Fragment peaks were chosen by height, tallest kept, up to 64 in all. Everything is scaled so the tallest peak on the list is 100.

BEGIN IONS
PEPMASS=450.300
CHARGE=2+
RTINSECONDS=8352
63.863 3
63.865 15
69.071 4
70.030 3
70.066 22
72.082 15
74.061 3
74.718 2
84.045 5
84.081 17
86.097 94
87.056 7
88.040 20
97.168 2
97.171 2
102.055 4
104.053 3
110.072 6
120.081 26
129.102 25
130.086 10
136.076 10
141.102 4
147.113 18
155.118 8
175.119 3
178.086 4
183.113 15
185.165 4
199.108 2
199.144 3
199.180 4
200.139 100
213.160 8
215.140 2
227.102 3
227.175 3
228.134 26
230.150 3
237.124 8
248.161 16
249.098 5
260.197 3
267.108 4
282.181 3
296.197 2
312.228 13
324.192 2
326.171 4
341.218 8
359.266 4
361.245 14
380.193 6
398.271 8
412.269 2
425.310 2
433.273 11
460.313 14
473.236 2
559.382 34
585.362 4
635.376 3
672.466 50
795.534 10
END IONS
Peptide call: NLLVVLTK
Certainty: 99%
Modified residues: none
Formula: C42H78N10O11
Source protein: Protein purity of essence (poe, Q9VLT5)
Protein's organism: Drosophila melanogaster
Ion assignments: immonium V (72.082), immonium T (74.061), immonium K-NH3 (84.081), immonium L/I (86.097), a1+ (87.056), y1-H2O+ (129.102), y1-NH3+ (130.086), y1+ (147.113), int(LV-CO) (185.165), int(VV) (199.144), int(LL-CO) (199.180), a2+ (200.139), int(LV) (213.160), int(LT) (215.140), int(LL) (227.175), b2+ (228.134), y2-H2O+ (230.150), y2+ (248.161), int(LVV) (312.228), b3-NH3+ (324.192), b3+ (341.218), y3+ (361.245), int(LLVV) (425.310), y4+ (460.313), y5+ (559.382), y6+ (672.466)

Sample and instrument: In terms of species, the sample is from Drosophila melanogaster. Conditions of this sample: strain: S2R+; material: cells; genotype: control knockdown (lacZ dsRNA). Proteins were subjected to digestion with trypsin. Setup: Q Exactive Plus, HCD.